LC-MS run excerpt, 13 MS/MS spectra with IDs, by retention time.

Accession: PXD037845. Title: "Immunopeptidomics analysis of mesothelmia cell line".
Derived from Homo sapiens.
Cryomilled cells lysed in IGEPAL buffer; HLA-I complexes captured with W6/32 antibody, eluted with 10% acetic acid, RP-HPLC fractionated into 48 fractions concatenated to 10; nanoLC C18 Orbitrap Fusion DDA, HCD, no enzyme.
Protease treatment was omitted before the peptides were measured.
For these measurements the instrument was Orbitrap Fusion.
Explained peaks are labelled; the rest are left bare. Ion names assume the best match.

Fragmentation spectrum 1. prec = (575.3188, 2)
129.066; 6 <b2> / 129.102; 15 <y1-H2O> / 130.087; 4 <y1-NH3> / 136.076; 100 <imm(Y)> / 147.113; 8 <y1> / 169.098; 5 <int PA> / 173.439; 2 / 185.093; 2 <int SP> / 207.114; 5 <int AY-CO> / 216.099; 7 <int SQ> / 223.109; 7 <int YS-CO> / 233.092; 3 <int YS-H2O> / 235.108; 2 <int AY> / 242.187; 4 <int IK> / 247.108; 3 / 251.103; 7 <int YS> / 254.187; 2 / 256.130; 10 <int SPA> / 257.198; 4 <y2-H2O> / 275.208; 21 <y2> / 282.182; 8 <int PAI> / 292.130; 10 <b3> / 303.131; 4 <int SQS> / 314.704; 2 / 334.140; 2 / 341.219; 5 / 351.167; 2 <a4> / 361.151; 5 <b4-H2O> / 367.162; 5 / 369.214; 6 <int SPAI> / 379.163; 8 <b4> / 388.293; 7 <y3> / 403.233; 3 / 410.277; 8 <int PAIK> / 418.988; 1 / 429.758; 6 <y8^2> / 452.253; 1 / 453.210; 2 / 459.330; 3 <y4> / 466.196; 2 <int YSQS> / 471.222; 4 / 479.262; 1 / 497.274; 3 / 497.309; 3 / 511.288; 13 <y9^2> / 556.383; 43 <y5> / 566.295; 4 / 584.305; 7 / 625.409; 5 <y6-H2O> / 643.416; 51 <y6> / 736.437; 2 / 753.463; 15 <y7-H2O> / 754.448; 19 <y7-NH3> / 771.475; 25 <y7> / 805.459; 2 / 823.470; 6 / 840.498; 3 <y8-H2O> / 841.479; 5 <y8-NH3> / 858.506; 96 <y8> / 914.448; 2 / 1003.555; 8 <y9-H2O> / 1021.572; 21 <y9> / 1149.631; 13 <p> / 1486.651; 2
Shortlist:
* GAYSQSPAIKK: almost certain
Bond coverage: 9 of 10

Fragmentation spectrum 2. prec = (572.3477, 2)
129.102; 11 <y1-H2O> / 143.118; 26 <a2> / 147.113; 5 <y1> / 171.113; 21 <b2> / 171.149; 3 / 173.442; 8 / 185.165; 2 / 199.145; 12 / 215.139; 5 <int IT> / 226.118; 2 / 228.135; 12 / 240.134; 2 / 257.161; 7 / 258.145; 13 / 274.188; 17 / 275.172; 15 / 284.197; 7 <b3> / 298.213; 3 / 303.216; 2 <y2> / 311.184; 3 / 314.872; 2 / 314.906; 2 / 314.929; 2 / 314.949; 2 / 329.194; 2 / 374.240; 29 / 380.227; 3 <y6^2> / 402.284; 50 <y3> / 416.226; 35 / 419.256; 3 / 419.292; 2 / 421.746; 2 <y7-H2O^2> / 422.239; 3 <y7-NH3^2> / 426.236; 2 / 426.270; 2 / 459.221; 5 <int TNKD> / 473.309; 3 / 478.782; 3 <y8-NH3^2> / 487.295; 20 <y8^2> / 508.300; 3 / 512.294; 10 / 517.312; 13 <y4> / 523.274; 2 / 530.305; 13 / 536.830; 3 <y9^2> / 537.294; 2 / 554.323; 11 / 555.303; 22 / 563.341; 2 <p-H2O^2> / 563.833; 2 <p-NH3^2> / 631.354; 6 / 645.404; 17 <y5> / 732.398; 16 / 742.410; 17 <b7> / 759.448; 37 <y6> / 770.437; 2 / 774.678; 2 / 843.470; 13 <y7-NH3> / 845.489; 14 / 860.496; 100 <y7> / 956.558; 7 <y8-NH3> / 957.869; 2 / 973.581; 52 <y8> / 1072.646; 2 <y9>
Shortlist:
* AVITNKDVRK: almost certain
Bond coverage: 9 of 9

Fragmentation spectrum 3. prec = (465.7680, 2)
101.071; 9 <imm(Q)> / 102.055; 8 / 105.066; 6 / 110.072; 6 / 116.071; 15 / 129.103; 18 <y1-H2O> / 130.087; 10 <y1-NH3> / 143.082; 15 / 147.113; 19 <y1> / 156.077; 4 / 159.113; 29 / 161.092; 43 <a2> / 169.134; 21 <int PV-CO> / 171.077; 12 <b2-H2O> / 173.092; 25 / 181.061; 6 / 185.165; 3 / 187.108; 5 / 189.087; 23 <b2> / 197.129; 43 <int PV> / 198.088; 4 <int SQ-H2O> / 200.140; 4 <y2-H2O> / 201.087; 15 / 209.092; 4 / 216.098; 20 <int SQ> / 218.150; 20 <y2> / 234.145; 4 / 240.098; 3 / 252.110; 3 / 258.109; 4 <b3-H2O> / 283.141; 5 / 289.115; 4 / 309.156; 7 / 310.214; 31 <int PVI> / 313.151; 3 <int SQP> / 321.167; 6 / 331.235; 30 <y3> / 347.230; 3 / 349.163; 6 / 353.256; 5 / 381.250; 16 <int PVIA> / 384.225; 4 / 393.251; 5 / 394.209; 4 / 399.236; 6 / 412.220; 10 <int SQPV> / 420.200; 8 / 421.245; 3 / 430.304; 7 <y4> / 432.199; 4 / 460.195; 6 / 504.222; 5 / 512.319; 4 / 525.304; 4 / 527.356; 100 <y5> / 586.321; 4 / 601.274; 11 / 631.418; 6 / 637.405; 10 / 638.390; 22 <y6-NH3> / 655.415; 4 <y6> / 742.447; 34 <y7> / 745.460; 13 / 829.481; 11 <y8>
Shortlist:
* TSSQPVIAK: almost certain
Bond coverage: 8 of 8

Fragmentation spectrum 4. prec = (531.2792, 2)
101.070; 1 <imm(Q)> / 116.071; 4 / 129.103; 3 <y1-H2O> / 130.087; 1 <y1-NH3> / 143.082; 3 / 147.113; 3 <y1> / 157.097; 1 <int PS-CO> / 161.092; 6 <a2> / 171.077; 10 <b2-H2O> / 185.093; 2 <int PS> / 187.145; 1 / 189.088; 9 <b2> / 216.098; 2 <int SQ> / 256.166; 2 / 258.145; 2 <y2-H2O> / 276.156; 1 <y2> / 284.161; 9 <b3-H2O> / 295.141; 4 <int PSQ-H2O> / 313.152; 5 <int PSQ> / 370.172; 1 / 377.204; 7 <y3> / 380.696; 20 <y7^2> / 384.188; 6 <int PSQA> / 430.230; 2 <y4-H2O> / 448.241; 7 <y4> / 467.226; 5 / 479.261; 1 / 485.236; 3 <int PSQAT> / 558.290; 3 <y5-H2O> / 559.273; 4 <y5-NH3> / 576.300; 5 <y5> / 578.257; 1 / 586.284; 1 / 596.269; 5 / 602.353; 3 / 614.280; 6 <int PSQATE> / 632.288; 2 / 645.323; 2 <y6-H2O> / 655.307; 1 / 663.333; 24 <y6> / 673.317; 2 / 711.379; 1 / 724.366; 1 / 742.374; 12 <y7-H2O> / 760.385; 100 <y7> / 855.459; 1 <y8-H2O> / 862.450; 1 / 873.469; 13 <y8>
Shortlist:
* STLPSQATEK: almost certain
Bond coverage: 8 of 9

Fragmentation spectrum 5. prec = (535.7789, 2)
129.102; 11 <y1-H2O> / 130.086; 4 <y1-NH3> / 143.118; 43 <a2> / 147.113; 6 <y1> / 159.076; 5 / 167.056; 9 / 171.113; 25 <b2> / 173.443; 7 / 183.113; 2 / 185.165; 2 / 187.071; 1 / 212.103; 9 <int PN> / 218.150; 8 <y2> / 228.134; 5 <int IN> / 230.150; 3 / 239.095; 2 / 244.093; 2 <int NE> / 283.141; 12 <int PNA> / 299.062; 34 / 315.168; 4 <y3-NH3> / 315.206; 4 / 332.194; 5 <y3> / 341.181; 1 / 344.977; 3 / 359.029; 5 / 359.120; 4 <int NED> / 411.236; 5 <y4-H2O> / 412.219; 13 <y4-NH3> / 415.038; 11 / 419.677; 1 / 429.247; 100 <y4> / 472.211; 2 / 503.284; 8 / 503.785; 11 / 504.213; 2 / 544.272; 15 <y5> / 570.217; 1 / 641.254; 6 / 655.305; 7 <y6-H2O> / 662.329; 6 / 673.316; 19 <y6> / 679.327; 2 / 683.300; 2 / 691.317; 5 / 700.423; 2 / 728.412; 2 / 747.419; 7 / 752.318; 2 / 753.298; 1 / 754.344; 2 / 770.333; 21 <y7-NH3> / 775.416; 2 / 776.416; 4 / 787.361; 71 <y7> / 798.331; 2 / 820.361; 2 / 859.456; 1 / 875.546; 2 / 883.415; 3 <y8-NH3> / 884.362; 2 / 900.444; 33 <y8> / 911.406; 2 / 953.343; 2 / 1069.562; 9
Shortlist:
* AVINEDPNAK: almost certain
Bond coverage: 8 of 9

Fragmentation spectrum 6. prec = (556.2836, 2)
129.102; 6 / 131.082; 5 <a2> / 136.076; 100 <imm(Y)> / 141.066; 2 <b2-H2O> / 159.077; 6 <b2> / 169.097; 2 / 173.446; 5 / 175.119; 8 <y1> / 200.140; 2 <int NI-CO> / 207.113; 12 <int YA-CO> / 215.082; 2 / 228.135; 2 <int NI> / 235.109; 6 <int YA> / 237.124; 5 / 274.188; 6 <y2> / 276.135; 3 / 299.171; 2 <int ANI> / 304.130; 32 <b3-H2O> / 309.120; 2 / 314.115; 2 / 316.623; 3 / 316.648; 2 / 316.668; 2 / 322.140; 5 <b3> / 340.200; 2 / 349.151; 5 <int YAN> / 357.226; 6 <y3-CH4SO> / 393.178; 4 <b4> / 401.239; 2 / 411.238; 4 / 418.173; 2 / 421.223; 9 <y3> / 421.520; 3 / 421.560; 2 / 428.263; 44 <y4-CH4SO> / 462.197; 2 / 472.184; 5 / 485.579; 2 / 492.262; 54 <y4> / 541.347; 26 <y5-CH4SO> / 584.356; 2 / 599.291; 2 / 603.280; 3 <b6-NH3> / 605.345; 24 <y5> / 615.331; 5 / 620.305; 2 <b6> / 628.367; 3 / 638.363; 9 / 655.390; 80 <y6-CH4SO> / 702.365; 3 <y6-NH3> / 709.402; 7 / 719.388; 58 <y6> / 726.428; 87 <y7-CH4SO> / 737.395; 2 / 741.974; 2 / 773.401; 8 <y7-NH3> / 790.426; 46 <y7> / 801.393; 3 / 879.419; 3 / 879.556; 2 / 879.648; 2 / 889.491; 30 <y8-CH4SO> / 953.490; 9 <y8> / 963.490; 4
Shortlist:
* GTYANIAM(+15.99)VR: almost certain
Bond coverage: 8 of 9

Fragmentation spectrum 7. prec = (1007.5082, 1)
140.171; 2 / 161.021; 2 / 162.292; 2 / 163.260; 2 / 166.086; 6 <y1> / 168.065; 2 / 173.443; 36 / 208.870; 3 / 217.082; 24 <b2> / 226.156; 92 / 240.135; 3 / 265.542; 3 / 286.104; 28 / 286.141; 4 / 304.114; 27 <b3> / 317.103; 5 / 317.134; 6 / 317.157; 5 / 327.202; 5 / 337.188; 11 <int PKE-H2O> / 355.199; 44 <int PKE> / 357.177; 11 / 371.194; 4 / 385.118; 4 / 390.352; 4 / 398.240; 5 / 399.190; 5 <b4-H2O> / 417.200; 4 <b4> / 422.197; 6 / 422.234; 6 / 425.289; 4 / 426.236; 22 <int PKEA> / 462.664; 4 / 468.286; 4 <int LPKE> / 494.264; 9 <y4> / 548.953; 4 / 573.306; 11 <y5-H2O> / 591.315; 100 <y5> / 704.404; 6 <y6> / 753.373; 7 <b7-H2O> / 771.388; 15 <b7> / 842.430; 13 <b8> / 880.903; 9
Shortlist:
* SESLPKEAF: almost certain
Bond coverage: 6 of 8

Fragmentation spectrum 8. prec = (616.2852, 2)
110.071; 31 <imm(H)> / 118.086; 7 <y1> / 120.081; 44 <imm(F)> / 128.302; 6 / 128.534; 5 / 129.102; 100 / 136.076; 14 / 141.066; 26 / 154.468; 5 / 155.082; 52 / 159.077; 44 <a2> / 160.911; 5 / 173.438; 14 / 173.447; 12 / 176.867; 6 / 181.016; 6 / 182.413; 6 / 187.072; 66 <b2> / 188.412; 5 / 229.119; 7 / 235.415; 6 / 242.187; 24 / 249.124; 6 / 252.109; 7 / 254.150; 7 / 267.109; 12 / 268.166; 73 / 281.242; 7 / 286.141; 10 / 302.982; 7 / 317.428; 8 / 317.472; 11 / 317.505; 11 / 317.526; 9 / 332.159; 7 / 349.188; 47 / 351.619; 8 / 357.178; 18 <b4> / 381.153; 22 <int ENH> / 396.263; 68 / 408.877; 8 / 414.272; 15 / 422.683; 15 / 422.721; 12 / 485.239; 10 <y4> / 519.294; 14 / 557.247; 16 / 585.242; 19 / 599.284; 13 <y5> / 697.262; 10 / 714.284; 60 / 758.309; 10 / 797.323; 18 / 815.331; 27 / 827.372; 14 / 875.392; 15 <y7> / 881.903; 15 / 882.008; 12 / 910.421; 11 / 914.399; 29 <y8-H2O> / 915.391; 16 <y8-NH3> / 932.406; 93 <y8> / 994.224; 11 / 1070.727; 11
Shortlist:
* GEIGFENHETV: almost certain
Bond coverage: 6 of 10

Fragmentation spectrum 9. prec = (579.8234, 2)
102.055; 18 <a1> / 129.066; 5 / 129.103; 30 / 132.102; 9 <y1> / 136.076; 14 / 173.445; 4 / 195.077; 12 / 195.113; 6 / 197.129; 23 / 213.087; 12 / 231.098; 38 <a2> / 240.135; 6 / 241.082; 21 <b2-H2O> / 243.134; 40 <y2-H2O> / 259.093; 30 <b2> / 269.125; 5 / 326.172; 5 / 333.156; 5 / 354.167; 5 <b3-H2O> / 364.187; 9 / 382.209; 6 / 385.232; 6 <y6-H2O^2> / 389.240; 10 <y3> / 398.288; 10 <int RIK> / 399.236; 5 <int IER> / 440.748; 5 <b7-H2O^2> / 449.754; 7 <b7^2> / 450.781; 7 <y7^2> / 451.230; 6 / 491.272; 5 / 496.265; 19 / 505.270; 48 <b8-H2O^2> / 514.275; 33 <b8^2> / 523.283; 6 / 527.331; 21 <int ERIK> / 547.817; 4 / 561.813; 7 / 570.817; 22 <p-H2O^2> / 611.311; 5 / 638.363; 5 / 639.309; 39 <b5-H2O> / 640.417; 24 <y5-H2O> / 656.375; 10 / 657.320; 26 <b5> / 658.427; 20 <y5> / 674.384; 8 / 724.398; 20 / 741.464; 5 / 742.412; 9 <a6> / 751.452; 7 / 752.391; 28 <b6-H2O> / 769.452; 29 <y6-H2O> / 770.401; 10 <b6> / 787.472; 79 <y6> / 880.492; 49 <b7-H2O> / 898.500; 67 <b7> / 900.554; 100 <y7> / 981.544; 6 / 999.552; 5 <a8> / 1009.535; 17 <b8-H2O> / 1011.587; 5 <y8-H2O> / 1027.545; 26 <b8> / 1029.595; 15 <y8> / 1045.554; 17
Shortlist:
* EEIERIKEI: almost certain
Bond coverage: 8 of 8

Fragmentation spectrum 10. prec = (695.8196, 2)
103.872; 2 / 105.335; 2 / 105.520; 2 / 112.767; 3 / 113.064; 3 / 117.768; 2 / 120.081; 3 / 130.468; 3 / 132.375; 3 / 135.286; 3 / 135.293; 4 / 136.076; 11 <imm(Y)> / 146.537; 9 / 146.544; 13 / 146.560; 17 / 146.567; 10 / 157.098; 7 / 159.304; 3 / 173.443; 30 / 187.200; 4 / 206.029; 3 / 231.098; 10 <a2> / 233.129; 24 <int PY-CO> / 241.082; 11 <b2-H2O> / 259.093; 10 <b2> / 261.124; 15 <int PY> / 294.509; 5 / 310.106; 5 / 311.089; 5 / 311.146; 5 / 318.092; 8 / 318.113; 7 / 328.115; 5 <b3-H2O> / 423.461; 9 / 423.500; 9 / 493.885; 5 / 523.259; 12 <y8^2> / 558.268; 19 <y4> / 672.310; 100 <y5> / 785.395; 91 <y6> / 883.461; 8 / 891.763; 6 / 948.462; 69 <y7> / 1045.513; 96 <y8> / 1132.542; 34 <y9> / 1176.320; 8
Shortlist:
* EESPYINGRYY: almost certain
Bond coverage: 6 of 10

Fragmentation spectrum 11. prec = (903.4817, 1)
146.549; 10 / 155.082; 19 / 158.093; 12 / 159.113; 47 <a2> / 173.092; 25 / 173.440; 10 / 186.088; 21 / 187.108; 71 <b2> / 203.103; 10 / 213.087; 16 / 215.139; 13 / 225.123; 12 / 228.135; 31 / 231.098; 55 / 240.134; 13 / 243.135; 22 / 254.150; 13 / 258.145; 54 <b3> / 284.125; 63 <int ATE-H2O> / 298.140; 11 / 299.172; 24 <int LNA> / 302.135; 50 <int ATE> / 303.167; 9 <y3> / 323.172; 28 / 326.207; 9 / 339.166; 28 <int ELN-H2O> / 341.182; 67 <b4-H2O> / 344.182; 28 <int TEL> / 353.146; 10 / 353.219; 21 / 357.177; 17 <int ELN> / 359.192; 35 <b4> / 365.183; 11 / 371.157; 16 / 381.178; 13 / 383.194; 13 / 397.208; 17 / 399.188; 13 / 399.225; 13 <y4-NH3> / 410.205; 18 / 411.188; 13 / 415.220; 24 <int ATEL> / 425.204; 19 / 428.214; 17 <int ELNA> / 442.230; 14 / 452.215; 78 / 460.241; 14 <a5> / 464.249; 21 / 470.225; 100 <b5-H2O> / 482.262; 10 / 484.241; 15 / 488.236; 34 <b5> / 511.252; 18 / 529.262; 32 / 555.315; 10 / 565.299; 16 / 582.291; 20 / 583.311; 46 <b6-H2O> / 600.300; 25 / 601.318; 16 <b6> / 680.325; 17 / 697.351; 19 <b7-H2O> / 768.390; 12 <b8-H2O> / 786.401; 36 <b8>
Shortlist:
* SVATELNAV: almost certain
Bond coverage: 6 of 8

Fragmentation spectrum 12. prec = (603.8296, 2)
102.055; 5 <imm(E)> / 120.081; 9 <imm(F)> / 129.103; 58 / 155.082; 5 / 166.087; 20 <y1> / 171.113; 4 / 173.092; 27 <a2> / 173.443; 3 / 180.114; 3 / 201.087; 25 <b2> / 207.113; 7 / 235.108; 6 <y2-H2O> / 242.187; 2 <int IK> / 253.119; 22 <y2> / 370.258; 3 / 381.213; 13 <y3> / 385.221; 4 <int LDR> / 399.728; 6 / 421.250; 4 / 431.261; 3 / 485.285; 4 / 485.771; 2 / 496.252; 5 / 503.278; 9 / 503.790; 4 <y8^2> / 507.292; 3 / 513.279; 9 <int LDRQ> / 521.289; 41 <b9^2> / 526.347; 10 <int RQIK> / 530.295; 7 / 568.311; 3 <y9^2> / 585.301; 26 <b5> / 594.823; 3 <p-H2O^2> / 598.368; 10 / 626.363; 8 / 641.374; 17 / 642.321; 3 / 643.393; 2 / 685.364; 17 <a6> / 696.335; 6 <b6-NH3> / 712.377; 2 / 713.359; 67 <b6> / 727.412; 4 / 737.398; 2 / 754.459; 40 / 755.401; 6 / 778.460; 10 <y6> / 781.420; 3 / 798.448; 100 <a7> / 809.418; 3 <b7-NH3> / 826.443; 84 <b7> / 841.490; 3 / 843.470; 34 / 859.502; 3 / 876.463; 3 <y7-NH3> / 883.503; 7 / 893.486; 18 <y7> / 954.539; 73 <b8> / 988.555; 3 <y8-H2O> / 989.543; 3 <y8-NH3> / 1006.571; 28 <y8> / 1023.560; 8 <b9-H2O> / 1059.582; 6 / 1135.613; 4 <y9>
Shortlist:
* AELDRQIKSF: almost certain
Bond coverage: 9 of 9

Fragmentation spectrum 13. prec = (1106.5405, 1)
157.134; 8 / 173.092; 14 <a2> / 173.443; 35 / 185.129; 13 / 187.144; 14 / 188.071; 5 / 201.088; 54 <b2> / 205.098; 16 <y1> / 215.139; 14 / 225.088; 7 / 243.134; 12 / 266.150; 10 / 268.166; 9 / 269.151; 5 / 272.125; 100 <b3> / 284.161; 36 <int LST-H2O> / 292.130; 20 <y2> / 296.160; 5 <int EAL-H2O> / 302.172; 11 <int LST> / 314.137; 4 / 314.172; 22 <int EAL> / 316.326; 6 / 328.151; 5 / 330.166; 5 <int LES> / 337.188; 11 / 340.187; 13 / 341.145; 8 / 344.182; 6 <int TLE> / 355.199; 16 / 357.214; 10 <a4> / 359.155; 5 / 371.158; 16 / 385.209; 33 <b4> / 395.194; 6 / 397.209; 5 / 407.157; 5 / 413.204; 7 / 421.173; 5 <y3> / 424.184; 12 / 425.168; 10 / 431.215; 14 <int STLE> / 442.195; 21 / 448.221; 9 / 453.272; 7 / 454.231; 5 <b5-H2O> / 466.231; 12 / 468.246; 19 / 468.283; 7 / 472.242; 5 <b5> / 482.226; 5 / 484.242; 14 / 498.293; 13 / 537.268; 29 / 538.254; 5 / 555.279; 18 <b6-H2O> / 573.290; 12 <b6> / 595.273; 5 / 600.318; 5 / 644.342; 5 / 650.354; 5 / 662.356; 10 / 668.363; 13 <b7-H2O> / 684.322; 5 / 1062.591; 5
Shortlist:
* AEALSTLESW: almost certain
Bond coverage: 8 of 9